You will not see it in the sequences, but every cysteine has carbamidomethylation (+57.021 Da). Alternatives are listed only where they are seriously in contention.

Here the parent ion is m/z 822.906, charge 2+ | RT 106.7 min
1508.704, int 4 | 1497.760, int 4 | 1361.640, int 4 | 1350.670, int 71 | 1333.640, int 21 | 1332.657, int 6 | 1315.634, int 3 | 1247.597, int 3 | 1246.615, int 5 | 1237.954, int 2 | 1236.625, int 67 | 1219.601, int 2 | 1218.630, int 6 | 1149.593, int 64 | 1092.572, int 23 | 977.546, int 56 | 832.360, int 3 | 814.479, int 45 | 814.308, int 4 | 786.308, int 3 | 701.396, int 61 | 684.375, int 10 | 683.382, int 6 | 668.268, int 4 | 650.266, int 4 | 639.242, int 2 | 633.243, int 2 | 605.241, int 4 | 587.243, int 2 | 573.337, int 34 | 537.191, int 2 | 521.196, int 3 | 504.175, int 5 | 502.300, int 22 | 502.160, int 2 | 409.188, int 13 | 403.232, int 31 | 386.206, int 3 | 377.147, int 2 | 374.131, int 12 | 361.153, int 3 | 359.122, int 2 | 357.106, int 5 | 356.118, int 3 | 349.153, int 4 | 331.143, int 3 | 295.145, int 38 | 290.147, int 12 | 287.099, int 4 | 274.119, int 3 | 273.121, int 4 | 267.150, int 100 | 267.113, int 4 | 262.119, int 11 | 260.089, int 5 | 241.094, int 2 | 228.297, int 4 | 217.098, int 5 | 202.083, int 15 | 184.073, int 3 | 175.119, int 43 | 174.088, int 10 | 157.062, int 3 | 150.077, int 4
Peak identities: 174.088 (internal NS-CO), 175.119 (y1), 184.073 (internal NS-H2O), 202.083 (internal NS), 260.089 (internal SGD), 262.119 (internal FN), 267.150 (a2), 273.121 (y2-NH3), 290.147 (y2), 295.145 (b2), 331.143 (internal FNS-H2O), 349.153 (internal FNS), 374.131 (internal NSGD), 386.206 (y3-NH3), 403.232 (y3), 409.188 (b3), 502.300 (y4), 573.337 (y5), 668.268 (b6), 683.382 (y6-H2O), 684.375 (y6-NH3), 701.396 (y6), 814.308 (b7-NH3), 814.479 (y7), 977.546 (y8), 1092.572 (y9), 1149.593 (y10), 1219.601 (y11-NH3), 1236.625 (y11), 1332.657 (y12-H2O), 1333.640 (y12-NH3), 1350.670 (y12)
Ranking:
- FFNSGDYIQAVLDR - confident
Matched intensity: 88%; Cleavages seen: 12 of 13; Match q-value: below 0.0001; Protein match: Alpha-1,4 glucan phosphorylase (100144545, B2CMB5); Organism: Bombyx mori; Order not fixed by the main ion series: none

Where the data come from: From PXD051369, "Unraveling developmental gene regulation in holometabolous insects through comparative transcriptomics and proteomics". Sample origin: Bombyx mori. The sample: material: whole animal; time: pupa, day 3 post-pupation; stage: pupa. Digestion of the proteins employed trypsin. Setup: Orbitrap Exploris 480, HCD.